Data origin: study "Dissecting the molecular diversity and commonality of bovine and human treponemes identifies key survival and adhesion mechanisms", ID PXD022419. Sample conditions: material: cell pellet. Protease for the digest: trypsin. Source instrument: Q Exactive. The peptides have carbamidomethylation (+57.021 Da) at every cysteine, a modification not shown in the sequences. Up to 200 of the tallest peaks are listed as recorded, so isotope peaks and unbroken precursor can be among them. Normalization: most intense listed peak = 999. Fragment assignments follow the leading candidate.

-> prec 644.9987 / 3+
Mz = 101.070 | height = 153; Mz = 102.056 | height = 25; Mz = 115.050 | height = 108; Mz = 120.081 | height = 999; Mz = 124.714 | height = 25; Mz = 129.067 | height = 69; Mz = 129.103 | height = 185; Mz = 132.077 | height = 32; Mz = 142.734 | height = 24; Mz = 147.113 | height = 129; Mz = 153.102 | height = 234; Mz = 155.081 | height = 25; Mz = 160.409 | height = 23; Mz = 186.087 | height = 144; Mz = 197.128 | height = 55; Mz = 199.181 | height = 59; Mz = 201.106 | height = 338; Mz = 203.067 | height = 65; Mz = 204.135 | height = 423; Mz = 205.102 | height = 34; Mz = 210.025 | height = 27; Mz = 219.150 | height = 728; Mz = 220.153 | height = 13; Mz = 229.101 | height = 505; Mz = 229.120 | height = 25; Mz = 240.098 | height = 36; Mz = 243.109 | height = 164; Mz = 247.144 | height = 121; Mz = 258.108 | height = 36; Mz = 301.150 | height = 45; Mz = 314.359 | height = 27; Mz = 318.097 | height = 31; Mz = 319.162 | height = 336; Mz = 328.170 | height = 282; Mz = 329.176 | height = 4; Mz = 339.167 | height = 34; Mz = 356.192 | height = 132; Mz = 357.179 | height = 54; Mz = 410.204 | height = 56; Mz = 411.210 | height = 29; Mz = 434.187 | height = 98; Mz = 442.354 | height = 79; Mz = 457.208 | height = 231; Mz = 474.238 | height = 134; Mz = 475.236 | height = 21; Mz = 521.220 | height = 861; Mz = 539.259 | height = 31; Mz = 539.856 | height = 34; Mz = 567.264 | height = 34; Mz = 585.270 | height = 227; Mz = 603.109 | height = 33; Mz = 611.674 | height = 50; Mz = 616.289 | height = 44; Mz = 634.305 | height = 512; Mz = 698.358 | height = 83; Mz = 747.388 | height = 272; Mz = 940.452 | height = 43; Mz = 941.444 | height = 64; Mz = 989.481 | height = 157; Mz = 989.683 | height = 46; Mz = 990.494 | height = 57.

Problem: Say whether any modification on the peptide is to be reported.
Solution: No.

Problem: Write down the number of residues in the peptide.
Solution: The peptide has 18 residues.

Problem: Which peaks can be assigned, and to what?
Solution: 101.070 imm Q | 102.056 imm E | 115.050 int. GG | 120.081 imm F | 129.103 y1-H2O | 147.113 y1 | 186.087 int. GQ | 197.128 int. VP | 201.106 int. PM-CO | 203.067 int. SD | 204.135 y2 | 219.150 a2 | 220.153 a2 M+1 | 229.101 int. PM | 229.120 int. VE | 240.098 int. EQ-H2O | 243.109 int. GGQ | 247.144 b2 | 258.108 int. EQ | 301.150 y3-H2O | 319.162 y3 | 328.170 int. VPM | 329.176 int. VPM M+1 | 339.167 int. VEQ-H2O | 356.192 int. QLGG | 357.179 int. VEQ | 434.187 y4 | 457.208 int. PMVE | 521.220 y5 | 585.270 int. PMVEQ | 616.289 y6-H2O | 634.305 y6 | 698.358 int. PMVEQL | 747.388 y7 | 989.481 y10

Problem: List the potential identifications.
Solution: {"FVPMVEQLGGQLISDDGK": 0.99}

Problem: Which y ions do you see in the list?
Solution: y1, y2, y3, y4, y5, y6, y7 and y10.

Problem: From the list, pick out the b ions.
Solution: b2.

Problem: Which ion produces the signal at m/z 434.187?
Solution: At m/z 434.187: y4, corresponding to the last 4 residues (DDGK), charge 1+.

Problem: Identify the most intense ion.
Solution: At m/z 120.081 the ion is imm F, which denotes the immonium ion of phenylalanine.